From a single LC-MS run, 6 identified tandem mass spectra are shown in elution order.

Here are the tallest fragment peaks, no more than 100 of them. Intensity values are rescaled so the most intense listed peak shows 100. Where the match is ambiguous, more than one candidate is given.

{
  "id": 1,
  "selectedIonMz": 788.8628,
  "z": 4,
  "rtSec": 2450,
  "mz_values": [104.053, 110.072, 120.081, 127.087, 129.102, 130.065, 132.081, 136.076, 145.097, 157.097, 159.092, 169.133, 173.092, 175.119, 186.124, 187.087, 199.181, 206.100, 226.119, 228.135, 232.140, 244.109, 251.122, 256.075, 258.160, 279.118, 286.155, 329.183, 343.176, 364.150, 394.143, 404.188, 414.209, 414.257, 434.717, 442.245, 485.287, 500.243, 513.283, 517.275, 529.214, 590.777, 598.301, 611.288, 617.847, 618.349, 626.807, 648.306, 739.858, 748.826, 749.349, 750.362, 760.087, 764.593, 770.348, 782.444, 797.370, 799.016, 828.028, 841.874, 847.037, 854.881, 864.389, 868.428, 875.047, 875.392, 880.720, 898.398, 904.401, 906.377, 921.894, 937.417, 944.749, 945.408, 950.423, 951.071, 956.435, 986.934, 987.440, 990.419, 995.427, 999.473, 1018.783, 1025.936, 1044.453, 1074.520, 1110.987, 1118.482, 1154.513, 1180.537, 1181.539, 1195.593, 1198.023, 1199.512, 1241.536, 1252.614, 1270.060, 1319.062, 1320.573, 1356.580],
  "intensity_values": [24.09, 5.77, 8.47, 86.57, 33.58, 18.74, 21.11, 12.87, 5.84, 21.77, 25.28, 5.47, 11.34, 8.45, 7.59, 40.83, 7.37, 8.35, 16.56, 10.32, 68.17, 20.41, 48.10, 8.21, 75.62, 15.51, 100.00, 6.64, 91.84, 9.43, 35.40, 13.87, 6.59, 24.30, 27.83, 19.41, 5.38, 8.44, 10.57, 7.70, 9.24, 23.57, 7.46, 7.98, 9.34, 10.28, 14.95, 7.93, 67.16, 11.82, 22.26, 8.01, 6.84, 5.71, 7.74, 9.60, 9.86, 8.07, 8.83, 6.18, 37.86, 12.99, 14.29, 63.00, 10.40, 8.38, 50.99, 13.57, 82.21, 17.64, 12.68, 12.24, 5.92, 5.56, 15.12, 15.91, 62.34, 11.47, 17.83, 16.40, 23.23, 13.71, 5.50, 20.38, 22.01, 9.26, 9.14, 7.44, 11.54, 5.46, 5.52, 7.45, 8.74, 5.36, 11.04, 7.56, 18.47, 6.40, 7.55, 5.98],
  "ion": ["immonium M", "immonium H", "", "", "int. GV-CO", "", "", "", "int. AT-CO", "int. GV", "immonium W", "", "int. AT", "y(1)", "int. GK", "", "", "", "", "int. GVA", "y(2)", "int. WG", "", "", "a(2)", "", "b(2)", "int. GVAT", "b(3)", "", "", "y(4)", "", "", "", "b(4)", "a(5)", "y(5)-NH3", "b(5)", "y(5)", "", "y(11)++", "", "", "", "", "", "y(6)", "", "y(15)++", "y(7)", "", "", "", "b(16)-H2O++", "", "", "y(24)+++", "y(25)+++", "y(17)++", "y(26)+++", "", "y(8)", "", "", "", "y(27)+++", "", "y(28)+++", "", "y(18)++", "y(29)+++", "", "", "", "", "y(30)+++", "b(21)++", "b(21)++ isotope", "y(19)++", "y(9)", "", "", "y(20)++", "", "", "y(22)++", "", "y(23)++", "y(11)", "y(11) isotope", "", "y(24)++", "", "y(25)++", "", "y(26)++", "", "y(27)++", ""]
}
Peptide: VWGVATGSSSGLAHC[+57.0215]SVSGGDGKMDTMIGDGR (prob. 99%)
Mass error: +3.2 ppm
Intensity explained: 57%
Protein match: Trinucleotide repeat-containing gene 6C protein (TNRC6C, Q9HCJ0)

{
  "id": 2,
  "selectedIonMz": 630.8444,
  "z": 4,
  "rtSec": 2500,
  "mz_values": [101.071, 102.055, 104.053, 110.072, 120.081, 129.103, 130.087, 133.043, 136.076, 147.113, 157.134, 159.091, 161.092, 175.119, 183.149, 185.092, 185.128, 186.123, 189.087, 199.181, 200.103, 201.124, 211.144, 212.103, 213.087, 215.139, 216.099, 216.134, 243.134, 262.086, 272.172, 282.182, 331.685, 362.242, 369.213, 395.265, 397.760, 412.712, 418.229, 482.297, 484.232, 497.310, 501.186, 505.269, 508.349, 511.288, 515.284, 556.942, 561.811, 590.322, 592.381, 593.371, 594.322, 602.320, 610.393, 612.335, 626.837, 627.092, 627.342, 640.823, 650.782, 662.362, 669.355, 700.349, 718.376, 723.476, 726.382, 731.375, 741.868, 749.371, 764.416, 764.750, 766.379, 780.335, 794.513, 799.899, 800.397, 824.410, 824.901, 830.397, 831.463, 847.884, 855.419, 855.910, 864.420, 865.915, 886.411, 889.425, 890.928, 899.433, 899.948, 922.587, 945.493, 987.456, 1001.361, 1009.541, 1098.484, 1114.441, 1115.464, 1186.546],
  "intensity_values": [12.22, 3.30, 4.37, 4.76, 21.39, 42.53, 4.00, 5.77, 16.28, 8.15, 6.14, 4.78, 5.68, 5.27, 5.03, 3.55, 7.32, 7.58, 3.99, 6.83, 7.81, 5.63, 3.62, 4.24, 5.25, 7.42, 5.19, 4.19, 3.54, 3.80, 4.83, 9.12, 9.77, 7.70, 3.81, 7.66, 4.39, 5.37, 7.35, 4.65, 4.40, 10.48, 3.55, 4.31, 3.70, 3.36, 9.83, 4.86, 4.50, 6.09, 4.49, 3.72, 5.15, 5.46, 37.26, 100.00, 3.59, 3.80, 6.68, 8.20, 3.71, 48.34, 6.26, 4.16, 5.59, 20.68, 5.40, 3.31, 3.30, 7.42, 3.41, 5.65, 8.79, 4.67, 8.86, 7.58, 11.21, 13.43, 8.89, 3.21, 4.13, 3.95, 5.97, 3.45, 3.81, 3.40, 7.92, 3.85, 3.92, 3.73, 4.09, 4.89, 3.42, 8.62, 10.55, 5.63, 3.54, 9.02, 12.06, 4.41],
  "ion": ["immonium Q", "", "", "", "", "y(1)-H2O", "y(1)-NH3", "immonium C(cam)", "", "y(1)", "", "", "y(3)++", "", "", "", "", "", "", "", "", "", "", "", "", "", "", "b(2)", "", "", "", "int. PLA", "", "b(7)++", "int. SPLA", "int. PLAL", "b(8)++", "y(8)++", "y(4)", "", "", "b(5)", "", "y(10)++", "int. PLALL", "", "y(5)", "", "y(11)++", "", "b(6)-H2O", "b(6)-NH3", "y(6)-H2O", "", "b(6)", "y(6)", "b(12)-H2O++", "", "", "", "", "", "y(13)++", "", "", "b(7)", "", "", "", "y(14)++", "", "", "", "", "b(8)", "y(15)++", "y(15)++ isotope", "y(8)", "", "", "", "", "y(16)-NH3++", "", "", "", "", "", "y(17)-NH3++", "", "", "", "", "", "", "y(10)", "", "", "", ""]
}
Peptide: KSPLALLAQTC[+57.0215]SQIGKPDPPPSSK (prob. 99%)
Mass error: +2.7 ppm
Intensity explained: 49%
Protein match: Zinc finger protein 703 (ZNF703, Q9H7S9)

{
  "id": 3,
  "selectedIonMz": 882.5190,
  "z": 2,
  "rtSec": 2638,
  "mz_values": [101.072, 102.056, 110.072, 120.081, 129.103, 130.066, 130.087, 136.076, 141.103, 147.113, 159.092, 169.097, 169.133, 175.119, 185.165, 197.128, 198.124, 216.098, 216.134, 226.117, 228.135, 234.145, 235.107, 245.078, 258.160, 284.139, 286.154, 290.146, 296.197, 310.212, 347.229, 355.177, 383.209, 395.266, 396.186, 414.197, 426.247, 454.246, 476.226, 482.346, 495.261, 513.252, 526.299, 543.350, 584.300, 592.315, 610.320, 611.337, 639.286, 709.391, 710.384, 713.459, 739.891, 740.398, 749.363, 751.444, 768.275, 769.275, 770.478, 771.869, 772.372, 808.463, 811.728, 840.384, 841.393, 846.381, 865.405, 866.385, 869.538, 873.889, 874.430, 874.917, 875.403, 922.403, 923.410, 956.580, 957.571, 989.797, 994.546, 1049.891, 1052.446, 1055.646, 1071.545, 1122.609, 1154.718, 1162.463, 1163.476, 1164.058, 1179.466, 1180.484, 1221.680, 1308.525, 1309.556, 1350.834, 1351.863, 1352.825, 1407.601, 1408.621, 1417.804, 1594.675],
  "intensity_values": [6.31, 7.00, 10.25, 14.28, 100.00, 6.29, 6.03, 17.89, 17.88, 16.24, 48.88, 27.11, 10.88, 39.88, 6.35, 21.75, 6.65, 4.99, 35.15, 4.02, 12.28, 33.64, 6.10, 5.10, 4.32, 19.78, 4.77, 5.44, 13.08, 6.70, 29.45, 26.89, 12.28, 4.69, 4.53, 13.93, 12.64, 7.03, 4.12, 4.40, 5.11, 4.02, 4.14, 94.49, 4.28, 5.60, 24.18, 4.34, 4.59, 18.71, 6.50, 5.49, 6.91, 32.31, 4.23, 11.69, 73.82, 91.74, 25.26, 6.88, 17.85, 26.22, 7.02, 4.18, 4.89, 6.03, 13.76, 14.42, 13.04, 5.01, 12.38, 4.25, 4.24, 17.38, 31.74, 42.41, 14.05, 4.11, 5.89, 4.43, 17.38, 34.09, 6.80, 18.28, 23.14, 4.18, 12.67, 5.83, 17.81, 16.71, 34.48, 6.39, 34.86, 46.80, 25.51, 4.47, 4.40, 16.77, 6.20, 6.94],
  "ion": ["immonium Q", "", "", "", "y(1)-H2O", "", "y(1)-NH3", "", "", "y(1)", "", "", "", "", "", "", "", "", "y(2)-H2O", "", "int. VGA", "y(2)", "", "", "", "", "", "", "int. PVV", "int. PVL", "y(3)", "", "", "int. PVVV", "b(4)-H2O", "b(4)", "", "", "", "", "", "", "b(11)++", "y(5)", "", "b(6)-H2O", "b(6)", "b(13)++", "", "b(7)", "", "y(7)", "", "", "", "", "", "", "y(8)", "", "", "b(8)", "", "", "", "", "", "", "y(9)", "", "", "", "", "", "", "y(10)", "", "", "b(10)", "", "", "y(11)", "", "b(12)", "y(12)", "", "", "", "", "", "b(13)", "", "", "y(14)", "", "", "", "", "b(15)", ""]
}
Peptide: [-17.0265]-QSSKPVVVSVGAVPVLSK (prob. 99%)
Mass error: +2.4 ppm
Intensity explained: 43%
Protein match: Selenocysteine insertion sequence-binding protein 2 (SECISBP2, Q96T21)

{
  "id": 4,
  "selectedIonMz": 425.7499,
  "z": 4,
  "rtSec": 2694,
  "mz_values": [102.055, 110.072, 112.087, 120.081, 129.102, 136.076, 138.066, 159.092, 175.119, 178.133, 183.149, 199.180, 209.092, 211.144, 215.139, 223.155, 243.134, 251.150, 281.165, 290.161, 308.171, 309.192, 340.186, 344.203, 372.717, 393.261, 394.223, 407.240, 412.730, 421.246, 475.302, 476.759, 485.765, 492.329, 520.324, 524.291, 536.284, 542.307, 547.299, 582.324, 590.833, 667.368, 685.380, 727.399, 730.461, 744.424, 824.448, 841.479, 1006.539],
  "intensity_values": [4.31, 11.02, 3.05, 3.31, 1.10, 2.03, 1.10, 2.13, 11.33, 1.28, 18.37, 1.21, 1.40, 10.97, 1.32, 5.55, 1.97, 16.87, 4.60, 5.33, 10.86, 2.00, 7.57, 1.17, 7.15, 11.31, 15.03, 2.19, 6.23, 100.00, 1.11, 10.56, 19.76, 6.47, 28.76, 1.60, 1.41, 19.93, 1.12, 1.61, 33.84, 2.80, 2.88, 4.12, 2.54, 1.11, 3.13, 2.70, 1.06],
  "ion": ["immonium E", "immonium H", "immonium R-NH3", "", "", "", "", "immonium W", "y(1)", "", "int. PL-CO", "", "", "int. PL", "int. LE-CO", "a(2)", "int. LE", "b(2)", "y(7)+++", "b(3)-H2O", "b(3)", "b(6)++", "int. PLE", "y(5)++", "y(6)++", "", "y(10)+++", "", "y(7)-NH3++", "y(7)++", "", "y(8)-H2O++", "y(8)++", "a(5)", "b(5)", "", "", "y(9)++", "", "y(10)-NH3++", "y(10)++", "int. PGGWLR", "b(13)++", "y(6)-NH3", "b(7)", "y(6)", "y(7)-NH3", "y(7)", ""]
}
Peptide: HLGLVPLEPGGWLRR (prob. 99%)
Mass error: +1.4 ppm
Intensity explained: 93%
Protein match: Insulin receptor substrate 4 (IRS4, O14654)

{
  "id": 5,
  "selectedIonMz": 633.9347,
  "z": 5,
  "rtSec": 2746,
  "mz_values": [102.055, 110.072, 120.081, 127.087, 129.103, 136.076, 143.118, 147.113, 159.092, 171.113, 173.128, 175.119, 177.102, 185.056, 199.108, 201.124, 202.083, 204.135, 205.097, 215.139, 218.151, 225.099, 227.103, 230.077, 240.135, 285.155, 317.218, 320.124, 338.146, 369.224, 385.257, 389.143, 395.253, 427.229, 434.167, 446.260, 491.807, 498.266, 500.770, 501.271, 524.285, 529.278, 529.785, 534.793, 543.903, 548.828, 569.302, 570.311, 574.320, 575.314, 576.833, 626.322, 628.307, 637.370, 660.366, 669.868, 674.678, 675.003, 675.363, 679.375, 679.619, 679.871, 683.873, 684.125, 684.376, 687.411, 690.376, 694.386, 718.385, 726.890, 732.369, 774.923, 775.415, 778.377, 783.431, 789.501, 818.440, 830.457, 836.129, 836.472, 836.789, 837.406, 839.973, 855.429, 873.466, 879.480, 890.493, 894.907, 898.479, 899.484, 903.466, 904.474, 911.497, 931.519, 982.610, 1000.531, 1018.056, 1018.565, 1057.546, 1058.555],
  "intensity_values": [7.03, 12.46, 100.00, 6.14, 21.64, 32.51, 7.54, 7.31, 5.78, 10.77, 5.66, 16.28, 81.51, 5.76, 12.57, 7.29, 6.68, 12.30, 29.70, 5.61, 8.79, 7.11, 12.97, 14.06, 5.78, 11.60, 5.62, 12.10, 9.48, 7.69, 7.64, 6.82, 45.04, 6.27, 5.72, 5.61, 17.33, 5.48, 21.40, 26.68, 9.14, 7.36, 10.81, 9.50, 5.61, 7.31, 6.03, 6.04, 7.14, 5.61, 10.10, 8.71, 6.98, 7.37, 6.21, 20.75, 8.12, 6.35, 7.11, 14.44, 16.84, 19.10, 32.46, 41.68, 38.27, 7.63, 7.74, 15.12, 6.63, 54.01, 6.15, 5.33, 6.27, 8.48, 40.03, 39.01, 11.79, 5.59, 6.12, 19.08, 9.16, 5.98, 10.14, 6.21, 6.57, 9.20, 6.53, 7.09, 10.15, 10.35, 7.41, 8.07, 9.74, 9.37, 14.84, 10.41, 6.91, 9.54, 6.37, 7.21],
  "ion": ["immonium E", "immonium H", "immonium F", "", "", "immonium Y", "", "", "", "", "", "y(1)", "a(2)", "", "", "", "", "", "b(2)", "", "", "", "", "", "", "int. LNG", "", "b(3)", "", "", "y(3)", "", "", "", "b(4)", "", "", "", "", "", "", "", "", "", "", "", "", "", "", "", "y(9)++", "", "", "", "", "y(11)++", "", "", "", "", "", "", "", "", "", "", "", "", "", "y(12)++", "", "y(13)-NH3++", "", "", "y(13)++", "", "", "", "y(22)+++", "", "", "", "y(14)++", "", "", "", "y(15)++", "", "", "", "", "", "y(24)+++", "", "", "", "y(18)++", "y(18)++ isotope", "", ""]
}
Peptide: GFDNPETEKLGPTTLLNGELRPYHTPLR (prob. 90%)
Mass error: +3.7 ppm
Intensity explained: 36%
Protein match: Uncharacterized protein KIAA1671 (KIAA1671, Q9BY89)

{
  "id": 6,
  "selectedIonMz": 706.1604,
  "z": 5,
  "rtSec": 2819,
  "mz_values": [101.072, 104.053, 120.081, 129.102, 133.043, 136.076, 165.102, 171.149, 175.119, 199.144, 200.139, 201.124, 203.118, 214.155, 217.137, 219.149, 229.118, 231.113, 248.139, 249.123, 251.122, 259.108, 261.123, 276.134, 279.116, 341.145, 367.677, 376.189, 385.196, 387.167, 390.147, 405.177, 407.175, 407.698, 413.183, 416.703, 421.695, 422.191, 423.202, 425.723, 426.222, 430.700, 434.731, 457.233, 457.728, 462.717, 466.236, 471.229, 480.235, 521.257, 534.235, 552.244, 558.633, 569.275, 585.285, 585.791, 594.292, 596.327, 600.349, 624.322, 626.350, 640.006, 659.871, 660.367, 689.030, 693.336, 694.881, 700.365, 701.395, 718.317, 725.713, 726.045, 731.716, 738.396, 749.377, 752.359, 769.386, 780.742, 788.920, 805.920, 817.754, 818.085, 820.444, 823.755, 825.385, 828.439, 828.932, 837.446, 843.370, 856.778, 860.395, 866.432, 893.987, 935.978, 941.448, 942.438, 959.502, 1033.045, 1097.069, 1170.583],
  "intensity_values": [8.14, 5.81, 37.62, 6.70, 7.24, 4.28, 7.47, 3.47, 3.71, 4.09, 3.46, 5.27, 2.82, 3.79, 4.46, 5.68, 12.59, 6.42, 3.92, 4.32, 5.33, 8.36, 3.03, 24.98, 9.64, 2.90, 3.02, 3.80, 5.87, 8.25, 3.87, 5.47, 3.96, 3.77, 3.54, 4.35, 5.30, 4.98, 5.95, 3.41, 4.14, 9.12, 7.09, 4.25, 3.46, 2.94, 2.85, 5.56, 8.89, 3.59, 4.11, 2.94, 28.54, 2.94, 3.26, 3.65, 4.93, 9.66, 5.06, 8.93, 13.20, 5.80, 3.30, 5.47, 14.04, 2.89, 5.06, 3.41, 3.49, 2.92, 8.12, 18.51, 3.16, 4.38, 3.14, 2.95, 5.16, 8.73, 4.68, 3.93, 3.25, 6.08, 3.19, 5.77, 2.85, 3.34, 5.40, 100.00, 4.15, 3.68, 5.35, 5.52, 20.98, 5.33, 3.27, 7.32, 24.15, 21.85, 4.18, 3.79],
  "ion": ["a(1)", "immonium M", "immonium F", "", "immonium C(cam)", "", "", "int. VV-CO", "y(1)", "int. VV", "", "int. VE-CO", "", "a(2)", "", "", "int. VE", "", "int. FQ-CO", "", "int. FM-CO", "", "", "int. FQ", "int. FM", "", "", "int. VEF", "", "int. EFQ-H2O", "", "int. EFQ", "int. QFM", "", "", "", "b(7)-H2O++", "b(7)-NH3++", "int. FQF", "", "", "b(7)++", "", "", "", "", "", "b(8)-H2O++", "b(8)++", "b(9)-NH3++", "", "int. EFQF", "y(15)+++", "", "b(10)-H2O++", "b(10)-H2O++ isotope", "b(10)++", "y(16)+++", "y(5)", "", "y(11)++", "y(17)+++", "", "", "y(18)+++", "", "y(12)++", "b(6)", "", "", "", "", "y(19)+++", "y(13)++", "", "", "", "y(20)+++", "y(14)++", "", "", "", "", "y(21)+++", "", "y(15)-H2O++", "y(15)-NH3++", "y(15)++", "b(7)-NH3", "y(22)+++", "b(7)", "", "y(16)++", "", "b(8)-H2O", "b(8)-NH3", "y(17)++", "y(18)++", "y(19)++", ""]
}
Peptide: QLKDNTC[+57.0215]VVEFQFMLPTSHPNRGNIPTLNR (prob. 99%)
Mass error: +1.3 ppm
Intensity explained: 71%
Protein match: Acetyl-CoA carboxylase 1 (ACACA, Q13085)

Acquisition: The analysed material came from Homo sapiens. Sample conditions: strain: HEK293T; medium: DMEM with 10% fetal calf serum and 2 mM glutamine; method: Q Exactive, HCD, label-free. Cleaved with trypsin. The technique used to fragment the peptides was HCD.